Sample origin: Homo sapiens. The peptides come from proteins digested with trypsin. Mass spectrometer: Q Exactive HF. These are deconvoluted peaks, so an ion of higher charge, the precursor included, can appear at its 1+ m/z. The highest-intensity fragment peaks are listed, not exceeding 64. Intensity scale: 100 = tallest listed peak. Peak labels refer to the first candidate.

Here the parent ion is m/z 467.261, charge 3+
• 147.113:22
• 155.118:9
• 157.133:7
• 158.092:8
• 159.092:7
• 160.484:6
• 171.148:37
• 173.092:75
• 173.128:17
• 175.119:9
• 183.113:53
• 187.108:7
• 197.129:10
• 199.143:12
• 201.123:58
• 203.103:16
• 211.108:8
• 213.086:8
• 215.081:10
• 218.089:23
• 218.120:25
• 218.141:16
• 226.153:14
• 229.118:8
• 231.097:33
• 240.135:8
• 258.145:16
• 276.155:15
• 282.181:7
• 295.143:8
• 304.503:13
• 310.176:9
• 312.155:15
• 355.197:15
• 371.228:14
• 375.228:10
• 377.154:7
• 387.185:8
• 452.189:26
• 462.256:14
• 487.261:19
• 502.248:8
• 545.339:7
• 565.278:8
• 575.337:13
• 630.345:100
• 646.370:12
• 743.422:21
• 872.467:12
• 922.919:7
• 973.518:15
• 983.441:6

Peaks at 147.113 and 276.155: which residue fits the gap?
Here the gap is 129.042, a match for glutamate (E) with its residue mass of 129.043.

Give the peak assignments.
147.113: y1+, 276.155: y2+, 203.103: y3++, 630.345: y5+, 743.422: y6+, 872.467: y7+, 973.518: y8+, 487.261: y8++, 229.118: b2+, 258.145: y2-H2O+, 387.185: y3-H2O+, 211.108: b2-H2O+, 310.176: b3-H2O+, 201.123: a2+, 355.197: internal-PKE

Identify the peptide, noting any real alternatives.
EVVVTEIPKEEK
Assignment confidence: 0.99

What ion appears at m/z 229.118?
The ion observed at m/z 229.118 is b2+. It represents the first 2 residues (EV), charge 1+.

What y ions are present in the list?
y1, y2, y3, y5, y6, y7 and y8.

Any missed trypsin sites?
Missed sites: 1, after K9.

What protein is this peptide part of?
60 kDa heat shock protein, mitochondrial (HSPD1, P10809), residues 543 to 554.